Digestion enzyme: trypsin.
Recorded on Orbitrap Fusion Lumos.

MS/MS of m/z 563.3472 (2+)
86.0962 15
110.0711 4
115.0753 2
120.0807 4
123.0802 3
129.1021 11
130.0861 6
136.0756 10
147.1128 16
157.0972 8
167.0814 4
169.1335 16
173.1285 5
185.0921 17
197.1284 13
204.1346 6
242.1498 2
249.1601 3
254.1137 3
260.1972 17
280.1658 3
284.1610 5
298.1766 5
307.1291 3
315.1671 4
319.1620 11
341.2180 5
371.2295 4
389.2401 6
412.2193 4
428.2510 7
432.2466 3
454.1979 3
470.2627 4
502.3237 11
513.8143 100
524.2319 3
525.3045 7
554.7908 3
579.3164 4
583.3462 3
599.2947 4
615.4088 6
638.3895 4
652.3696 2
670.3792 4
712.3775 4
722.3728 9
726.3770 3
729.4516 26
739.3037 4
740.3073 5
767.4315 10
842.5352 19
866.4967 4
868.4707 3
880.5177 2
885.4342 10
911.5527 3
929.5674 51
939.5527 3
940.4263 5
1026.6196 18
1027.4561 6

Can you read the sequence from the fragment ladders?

With m/z 563.3472 and charge 2+, the precursor has a neutral mass of 1124.680 Da.

y series, reading in from the C-terminus, initial value water plus a proton (19.018):
y1 147.1128: +128.0950 = K
y2 260.1972: +113.0844 = L/I
y3 389.2401: +129.0429 = E
y4 502.3237: +113.0836 = L/I
y5 615.4088: +113.0851 = L/I
y6 729.4516: +114.0428 = N
y7 842.5352: +113.0836 = L/I
y8 929.5674: +87.0322 = S
y9 1026.6196: +97.0522 = P
Gap between the last y ion and the whole peptide (MH+): 99.07 = V

b ladder, starting at 1.007 for a proton, read from the N-terminus:
b2 197.1284: +196.1211 = possibly P + V (order not shown)
b3 284.1610: +87.0326 = S
b(n) 866.4967: +582.3357 = an unassigned stretch
Mass difference, last b ion to MH+ minus H2O: 241.18 = possibly K + L/I (order not shown)

The spectrum is assigned to VPSINLIEIK, calculated mass 1124.681 Da. The steps do not tell L from I, so the letters chosen there are not shown by the ladders.

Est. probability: 99%
Fragment assignments: y1 (147.1128), y2 (260.1972), y3 (389.2401), y4 (502.3237), y5 (615.4088), y6 (729.4516), y7 (842.5352), y8 (929.5674), y9 (1026.6196), y9++ (513.8143), b2 (197.1284), b3 (284.1610), b8 (866.4967), y1-H2O (129.1021), y1-NH3 (130.0861), y3-H2O (371.2295), y8-H2O (911.5527), a2 (169.1335), int. PS-CO (157.0972), int. PS-H2O (167.0814), int. PS (185.0921), int. PSI-H2O (280.1658), int. PSI (298.1766), int. SIN (315.1671), int. INL (341.2180), int. PSIN (412.2193), int. SINL (428.2510), int. NLIE (470.2627), int. PSINL (525.3045), int. PSINLI (638.3895), L/I immonium (86.0962)